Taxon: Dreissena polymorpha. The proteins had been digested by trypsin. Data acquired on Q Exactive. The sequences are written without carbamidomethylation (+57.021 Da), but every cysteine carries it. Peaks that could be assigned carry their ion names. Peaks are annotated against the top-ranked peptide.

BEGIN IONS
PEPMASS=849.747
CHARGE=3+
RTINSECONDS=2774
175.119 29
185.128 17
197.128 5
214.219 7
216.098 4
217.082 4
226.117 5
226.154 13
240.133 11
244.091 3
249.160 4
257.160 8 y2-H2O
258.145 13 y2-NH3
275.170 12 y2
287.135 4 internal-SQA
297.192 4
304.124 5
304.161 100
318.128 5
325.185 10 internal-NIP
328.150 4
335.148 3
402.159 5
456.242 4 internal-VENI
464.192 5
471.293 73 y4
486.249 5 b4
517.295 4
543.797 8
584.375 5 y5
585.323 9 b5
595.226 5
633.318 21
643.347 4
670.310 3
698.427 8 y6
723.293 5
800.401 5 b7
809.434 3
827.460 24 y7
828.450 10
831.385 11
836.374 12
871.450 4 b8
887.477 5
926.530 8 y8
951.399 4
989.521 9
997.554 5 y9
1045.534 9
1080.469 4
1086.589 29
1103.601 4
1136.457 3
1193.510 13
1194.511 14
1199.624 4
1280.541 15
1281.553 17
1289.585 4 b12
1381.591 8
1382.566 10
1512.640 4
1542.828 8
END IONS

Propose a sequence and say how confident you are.
LDKEVSQAESSDTCAVENIPVQK, probability 0.99